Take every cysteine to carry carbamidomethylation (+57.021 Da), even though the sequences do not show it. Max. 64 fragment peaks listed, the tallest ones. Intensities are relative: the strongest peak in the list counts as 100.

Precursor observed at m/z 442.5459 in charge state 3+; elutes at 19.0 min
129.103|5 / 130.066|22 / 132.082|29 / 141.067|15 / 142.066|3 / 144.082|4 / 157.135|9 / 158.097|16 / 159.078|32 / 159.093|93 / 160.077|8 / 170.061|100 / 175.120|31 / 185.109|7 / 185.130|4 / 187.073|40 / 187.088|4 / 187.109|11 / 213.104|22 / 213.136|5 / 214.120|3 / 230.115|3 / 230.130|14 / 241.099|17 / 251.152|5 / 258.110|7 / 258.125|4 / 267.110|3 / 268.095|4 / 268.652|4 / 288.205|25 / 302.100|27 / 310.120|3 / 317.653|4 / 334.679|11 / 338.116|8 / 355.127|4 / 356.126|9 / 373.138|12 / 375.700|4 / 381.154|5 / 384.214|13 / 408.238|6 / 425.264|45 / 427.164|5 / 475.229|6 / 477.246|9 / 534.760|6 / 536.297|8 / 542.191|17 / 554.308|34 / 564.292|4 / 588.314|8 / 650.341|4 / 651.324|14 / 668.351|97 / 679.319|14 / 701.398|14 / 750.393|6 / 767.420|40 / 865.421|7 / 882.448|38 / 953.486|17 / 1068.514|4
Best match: WADADVNEHLR
Reliability: almost certain
Not ruled out: -
Formula: C57H84N18O19
Monoisotopic mass: 1324.6160 Da
Error: -0.1 ppm
Matched intensity: 64%
Cleavages seen: 9 of 10
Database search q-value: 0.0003
Observed mass: 1324.616 Da
Termini: one end was not made by the enzyme
Stretches of unproven order: W1-A2
Marked peaks:
- 159.078: internal AD-CO
- 159.093: imm W
- 175.120: y1
- 187.073: internal AD
- 213.136: y3^2+
- 214.120: internal VN
- 230.130: a2
- 251.152: internal HL
- 258.110: internal ADA
- 258.125: b2
- 267.110: internal EH
- 268.652: y4-H2O^2+
- 288.205: y2
- 302.100: internal DAD
- 334.679: y5^2+
- 373.138: internal ADAD
- 375.700: y6-NH3^2+
- 381.154: internal NEH
- 384.214: y6^2+
- 408.238: y3-NH3
- 425.264: y3
- 477.246: y8^2+
- 534.760: y9^2+
- 536.297: y4-H2O
- 554.308: y4
- 650.341: y5-H2O
- 651.324: y5-NH3
- 668.351: y5
- 750.393: y6-NH3
- 767.420: y6
- 865.421: y7-NH3
- 882.448: y7
- 953.486: y8
- 1068.514: y9

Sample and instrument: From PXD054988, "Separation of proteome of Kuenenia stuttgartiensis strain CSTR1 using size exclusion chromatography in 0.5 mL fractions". Species: Candidatus Kuenenia stuttgartensis. Recorded for this sample: run type: fraction series; strain: CSTR1; material: cell extract; extract: size exclusion fraction F4 (0.5 mL); fraction: F4. Protease: trypsin. Fragmentation: HCD; instrument: Orbitrap Fusion.